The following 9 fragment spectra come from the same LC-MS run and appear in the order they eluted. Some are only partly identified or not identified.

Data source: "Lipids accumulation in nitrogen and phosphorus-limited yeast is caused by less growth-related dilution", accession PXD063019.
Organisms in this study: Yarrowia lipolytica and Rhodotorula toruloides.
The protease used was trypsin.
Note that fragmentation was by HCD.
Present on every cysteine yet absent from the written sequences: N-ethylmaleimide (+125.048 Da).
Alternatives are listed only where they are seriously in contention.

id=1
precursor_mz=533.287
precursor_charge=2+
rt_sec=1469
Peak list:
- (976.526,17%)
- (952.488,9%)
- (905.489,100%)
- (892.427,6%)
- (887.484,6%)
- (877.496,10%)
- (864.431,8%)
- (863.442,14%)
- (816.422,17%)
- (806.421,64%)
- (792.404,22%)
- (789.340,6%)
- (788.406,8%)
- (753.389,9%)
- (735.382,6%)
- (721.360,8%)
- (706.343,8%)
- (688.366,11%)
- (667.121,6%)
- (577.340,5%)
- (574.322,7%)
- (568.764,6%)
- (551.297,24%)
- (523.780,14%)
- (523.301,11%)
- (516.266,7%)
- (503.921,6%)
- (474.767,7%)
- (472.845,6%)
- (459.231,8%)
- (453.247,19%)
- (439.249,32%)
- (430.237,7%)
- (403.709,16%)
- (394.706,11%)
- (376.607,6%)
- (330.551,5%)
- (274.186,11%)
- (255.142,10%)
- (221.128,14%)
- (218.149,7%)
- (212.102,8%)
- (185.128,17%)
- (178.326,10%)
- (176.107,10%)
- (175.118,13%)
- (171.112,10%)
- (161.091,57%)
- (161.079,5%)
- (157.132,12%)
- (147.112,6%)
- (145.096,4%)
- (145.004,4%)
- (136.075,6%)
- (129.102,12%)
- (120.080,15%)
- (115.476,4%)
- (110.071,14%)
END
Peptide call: LAQTHPSAVAA [99%]
Chemical formula: C46H76N14O15
Theoretical neutral mass: 1064.5615 Da
Explained intensity: 57%
Observed mass: 1064.559 Da
Identified fragments: 110.071 (Imm-H); 157.132 (a2); 161.091 (y2); 171.112 (int AV); 185.128 (b2); 394.706 (b8-H2O++); 403.709 (b8++); 453.247 (b9++); 523.301 (a5); 551.297 (b5); 735.382 (b7); 753.389 (y8); 788.406 (b8-H2O); 806.421 (b8); 863.442 (y9-H2O); 864.431 (y9-NH3); 877.496 (a9); 887.484 (b9-H2O); 905.489 (b9); 952.488 (y10); 976.526 (b10)

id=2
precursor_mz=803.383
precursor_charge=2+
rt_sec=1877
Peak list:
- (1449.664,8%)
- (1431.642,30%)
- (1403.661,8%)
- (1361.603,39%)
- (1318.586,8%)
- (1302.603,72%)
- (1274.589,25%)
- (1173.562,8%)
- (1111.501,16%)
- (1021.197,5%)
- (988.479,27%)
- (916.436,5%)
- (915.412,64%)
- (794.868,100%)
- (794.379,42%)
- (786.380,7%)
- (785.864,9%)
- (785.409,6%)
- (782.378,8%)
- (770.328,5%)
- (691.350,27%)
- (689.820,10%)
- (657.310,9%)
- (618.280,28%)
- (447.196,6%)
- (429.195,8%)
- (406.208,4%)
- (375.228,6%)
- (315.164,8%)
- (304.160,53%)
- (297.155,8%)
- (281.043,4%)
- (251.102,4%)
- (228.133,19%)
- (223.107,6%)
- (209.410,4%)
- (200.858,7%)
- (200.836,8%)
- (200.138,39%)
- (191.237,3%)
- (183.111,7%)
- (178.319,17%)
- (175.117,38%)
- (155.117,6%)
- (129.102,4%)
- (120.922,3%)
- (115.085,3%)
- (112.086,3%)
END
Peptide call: NISYGRPAEGQEER [99%]
Chemical formula: C66H104N22O25
Theoretical neutral mass: 1604.7543 Da
Explained intensity: 77%
Observed mass: 1604.751 Da
Identified fragments: 112.086 (Imm-R-NH3); 175.117 (y1); 200.138 (a2); 223.107 (int SY-CO); 228.133 (b2); 251.102 (int SY); 297.155 (b3-H2O); 304.160 (y2); 315.164 (b3); 618.280 (y5); 689.820 (y12++); 691.350 (b6); 794.379 (precursor-H2O++); 794.868 (precursor-NH3++); 915.412 (y8); 988.479 (b9); 1111.501 (y10-NH3); 1173.562 (b11); 1302.603 (b12); 1361.603 (y12-NH3); 1431.642 (b13)

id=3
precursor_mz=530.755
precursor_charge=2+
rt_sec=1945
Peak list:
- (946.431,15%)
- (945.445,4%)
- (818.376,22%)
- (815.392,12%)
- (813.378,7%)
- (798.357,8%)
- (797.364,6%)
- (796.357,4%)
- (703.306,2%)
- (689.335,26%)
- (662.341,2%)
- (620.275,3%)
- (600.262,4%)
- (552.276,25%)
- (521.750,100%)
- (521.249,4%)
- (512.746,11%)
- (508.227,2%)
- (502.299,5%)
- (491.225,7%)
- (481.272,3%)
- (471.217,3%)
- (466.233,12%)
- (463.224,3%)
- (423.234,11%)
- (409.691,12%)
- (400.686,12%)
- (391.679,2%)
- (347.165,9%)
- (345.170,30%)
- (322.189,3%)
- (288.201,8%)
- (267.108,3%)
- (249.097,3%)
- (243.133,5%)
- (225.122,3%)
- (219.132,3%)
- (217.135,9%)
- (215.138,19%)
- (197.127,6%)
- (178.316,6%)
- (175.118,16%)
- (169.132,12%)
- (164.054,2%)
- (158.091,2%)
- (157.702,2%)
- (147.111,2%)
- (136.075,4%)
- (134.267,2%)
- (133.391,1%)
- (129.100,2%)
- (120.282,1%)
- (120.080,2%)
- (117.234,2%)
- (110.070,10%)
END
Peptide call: ELEHETFR [99%]
Chemical formula: C46H69N13O16
Theoretical neutral mass: 1059.4985 Da
Explained intensity: 65%
Observed mass: 1059.495 Da
Identified fragments: 110.070 (Imm-H); 120.080 (Imm-F); 158.091 (y1-NH3); 175.118 (y1); 215.138 (a2); 225.122 (b2-H2O); 243.133 (b2); 249.097 (int EH-H2O); 267.108 (int EH); 322.189 (y2); 345.170 (y5++); 400.686 (y6-H2O++); 409.691 (y6++); 423.234 (y3); 466.233 (y7++); 491.225 (b4-H2O); 521.750 (precursor-H2O++); 552.276 (y4); 689.335 (y5); 818.376 (y6)

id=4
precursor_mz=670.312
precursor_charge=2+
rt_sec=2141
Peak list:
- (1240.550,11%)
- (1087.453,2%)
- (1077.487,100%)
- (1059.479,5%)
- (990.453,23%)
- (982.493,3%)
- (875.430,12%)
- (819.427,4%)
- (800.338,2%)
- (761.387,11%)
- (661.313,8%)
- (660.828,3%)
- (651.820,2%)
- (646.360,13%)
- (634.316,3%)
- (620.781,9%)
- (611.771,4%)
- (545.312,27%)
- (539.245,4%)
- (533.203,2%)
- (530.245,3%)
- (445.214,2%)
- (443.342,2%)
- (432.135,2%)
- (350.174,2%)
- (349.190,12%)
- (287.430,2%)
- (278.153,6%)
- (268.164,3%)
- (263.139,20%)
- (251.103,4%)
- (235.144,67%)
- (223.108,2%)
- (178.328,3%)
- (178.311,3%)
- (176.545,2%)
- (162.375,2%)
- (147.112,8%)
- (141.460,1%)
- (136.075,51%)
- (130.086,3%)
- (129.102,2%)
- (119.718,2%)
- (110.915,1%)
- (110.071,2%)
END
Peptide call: VYSN(+0.98)NDTPVAMK [98%]
Chemical formula: C57H90N14O21S
Theoretical neutral mass: 1338.6126 Da
Explained intensity: 91%
Observed mass: 1338.609 Da
Identified fragments: 129.102 (y1-H2O); 130.086 (y1-NH3); 136.075 (Imm-Y); 147.112 (y1); 223.108 (int YS-CO); 235.144 (a2); 251.103 (int YS); 263.139 (b2); 268.164 (int PVA); 278.153 (y2); 349.190 (y3); 350.174 (b3); 432.135 (int SN(+0.98)ND); 530.245 (y10-H2O++); 539.245 (y10++); 545.312 (y5); 611.771 (y11-H2O++); 620.781 (y11++); 646.360 (y6); 661.313 (precursor-H2O++); 761.387 (y7); 875.430 (y8); 990.453 (y9); 1059.479 (y10-H2O); 1077.487 (y10); 1240.550 (y11)

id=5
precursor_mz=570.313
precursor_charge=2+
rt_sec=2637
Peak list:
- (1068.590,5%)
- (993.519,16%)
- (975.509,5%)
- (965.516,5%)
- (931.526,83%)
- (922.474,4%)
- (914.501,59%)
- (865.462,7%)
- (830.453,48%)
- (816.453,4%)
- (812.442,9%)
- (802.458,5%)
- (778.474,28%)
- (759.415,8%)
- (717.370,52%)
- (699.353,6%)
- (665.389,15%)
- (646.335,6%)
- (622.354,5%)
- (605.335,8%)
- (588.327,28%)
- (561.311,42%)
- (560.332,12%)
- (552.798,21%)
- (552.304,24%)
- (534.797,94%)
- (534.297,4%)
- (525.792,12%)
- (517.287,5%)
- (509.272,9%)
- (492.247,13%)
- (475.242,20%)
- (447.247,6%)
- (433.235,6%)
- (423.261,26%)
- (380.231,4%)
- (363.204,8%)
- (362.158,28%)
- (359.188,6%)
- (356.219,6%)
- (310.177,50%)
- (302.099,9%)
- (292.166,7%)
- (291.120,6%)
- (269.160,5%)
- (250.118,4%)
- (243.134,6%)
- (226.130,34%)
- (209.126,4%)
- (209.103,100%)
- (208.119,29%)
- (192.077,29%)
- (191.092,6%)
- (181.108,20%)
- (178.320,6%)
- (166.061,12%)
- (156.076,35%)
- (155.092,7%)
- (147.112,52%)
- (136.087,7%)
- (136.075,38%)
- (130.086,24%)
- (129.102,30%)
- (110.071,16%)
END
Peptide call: AHH(+15.99)LIELYK [90%]
Chemical formula: C53H82N14O14
Theoretical neutral mass: 1138.6135 Da
Explained intensity: 79%
Observed mass: 1138.611 Da
Identified fragments: 110.071 (Imm-H); 129.102 (y1-H2O); 130.086 (y1-NH3); 136.075 (Imm-Y); 147.112 (y1); 181.108 (a2); 191.092 (b2-H2O); 209.103 (b2); 243.134 (int IE); 291.120 (int HH(+15.99)); 292.166 (y2-H2O); 310.177 (y2); 356.219 (int LIE); 359.188 (b6++); 362.158 (b3); 380.231 (int H(+15.99)LI); 423.261 (y3); 447.247 (a4); 475.242 (b4); 509.272 (int H(+15.99)LIE); 517.287 (int HH(+15.99)LI); 525.792 (y8-H2O++); 534.297 (y4-H2O); 534.797 (y8++); 552.304 (y4); 560.332 (a5); 561.311 (precursor-H2O++); 588.327 (b5); 665.389 (y5); 699.353 (b6-H2O); 717.370 (b6); 778.474 (y6); 802.458 (a7); 812.442 (b7-H2O); 830.453 (b7); 914.501 (y7-NH3); 931.526 (y7); 965.516 (a8); 975.509 (b8-H2O); 993.519 (b8); 1068.590 (y8)

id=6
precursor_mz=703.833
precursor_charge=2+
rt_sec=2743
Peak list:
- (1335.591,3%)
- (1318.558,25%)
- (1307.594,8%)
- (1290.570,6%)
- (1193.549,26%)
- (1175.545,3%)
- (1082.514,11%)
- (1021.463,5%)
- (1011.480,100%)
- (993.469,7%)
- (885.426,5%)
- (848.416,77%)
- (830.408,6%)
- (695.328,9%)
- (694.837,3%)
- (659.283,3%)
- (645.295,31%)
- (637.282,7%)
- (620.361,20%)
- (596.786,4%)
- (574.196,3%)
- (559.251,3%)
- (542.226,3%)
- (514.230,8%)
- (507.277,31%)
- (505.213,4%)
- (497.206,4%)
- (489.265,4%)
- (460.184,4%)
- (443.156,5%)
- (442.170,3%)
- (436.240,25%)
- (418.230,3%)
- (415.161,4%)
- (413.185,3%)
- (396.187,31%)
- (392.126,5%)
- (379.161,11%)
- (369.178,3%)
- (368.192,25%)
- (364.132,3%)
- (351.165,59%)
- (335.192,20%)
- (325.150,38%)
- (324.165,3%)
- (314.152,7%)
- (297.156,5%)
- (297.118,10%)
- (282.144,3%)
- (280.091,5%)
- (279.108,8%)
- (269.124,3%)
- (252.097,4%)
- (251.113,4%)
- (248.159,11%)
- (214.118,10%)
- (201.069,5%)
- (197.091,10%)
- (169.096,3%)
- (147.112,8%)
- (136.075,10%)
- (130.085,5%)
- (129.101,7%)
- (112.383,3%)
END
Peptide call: VNQ(-17.03)AYCIATSTK [75%]; else something unlisted [25%]
Observed mass: 1405.651 Da
Identified fragments: 129.101 (y1-H2O); 130.085 (y1-NH3); 136.075 (Imm-Y); 147.112 (y1); 197.091 (b2-NH3); 214.118 (b2); 248.159 (y2); 297.118 (int NQ(-17.03)A); 297.156 (a3); 325.150 (b3); 335.192 (y3); 364.132 (int YC-CO); 368.192 (a4); 379.161 (b4-NH3); 392.126 (int YC); 396.187 (b4); 413.185 (int CIA); 418.230 (y4-H2O); 436.240 (y4); 460.184 (int NQ(-17.03)AY); 489.265 (y5-H2O); 505.213 (int YCI); 507.277 (y5); 514.230 (int CIAT); 542.226 (b5-NH3); 559.251 (b5); 574.196 (int Q(-17.03)AYC); 620.361 (y6); 645.295 (y11-H2O++); 830.408 (y7-H2O); 848.416 (y7); 993.469 (y8-H2O); 1011.480 (y8); 1082.514 (y9); 1175.545 (y10-H2O); 1193.549 (y10); 1290.570 (y11-NH3); 1307.594 (y11)

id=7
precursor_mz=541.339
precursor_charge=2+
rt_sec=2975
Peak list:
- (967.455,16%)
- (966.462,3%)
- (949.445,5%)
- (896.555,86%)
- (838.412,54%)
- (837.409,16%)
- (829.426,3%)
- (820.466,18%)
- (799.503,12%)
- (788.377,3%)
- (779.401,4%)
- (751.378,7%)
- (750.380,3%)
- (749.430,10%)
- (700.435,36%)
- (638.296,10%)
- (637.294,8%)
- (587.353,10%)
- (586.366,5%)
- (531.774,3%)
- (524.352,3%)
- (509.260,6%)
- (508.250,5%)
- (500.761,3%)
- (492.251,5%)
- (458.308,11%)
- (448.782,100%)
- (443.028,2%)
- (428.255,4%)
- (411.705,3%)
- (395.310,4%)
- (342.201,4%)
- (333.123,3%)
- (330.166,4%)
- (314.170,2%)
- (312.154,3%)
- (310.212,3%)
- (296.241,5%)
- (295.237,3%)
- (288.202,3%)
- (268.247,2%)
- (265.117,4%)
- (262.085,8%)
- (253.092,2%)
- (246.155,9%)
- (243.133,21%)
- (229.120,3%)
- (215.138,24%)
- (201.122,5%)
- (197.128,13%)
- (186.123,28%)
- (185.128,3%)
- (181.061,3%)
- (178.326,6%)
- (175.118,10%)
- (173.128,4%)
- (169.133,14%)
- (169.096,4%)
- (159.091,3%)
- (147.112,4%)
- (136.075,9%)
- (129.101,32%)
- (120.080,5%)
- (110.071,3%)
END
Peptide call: GKPVLEAVIR [99%]
Chemical formula: C49H88N14O13
Theoretical neutral mass: 1080.6655 Da
Explained intensity: 54%
Observed mass: 1080.663 Da
Identified fragments: 169.096 (b2-NH3); 169.133 (int PV-CO); 175.118 (y1); 186.123 (b2); 197.128 (int PV); 215.138 (int LE-CO); 243.133 (int LE); 288.202 (y2); 310.212 (int PVL); 314.170 (int LEA); 342.201 (int VLE); 448.782 (y8++); 458.308 (y4); 587.353 (y5); 700.435 (y6); 799.503 (y7); 896.555 (y8)

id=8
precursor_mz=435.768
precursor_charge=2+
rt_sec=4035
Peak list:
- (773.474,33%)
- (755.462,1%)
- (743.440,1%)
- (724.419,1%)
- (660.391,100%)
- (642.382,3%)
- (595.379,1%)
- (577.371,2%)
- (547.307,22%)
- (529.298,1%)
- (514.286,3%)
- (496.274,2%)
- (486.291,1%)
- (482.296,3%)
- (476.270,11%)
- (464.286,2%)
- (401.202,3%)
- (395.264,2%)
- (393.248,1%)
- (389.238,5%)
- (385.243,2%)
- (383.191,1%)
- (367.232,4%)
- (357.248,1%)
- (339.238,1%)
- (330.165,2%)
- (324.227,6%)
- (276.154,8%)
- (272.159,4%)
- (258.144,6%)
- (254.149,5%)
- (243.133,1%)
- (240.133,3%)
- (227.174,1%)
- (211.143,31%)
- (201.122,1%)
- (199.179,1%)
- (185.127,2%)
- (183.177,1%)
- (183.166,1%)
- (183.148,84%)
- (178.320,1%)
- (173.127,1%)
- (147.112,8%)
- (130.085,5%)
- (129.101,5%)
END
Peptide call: PILASLEK [99%]
Chemical formula: C40H71N9O12
Theoretical neutral mass: 869.5222 Da
Explained intensity: 94%
Observed mass: 869.521 Da
Identified fragments: 129.101 (y1-H2O); 130.085 (y1-NH3); 147.112 (y1); 173.127 (int SL-CO); 183.148 (a2); 185.127 (int LA); 199.179 (int IL-CO); 201.122 (int SL); 211.143 (b2); 227.174 (int IL); 243.133 (int LE); 254.149 (int LAS-H2O); 258.144 (y2-H2O); 272.159 (int LAS); 276.154 (y2); 324.227 (b3); 330.165 (int SLE); 385.243 (int ILAS); 389.238 (y3); 395.264 (b4); 401.202 (int ASLE); 464.286 (b5-H2O); 476.270 (y4); 482.296 (b5); 529.298 (y5-H2O); 547.307 (y5); 577.371 (b6-H2O); 595.379 (b6); 642.382 (y6-H2O); 660.391 (y6); 724.419 (b7); 755.462 (y7-H2O); 773.474 (y7)

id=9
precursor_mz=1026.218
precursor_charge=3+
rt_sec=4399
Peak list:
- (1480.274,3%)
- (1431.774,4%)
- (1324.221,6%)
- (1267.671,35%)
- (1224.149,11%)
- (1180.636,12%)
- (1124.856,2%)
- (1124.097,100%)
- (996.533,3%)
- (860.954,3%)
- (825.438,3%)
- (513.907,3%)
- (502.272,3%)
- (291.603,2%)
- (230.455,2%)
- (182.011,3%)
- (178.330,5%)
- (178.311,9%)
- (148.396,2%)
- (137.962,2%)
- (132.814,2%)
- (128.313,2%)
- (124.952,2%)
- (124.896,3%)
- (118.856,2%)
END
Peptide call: TLNTLSSLPASATVAPFSSPARPGPIRPSPS [90%]
Chemical formula: C136H222N38O43
Theoretical neutral mass: 3075.6353 Da
Explained intensity: 79%
Observed mass: 3075.632 Da
Identified fragments: 825.438 (y16++); 860.954 (y17++); 996.533 (y20++); 1124.097 (y23++); 1180.636 (y24++); 1224.149 (y25++); 1267.671 (b26++); 1324.221 (y27++); 1431.774 (y29++)